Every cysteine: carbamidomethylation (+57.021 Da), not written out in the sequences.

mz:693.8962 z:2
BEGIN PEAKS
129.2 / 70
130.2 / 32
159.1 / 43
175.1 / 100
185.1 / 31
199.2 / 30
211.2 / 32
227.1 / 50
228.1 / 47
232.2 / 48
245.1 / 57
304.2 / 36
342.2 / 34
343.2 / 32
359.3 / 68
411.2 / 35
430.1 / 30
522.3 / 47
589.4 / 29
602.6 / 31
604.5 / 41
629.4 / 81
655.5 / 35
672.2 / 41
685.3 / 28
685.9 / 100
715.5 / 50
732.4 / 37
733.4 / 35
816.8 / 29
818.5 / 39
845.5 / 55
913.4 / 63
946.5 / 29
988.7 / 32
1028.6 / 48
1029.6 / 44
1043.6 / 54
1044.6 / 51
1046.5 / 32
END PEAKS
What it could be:
  RVVFVNPTDIAR, good, 90%
Molecular formula: C62H103N19O17 | Error: -0.1 ppm | Intensity explained: 19% | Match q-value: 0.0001 | Residues the ladder does not order: R1-N6, P7-D9, I10-A11
What each peak is:
129.2,a1
175.1,y1
359.3,y3
715.5,b6
1028.6,b9

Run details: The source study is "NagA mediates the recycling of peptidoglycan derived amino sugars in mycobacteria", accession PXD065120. The sample is from Mycolicibacterium smegmatis. Conditions of this sample: material: whole cells; medium: Middlebrook 7H9; time: mid-exponential phase (OD600 0.8); genotype: wild type. Cleaved with trypsin. Instrument | Orbitrap Fusion. Fragment tolerance: 0.5 m/z.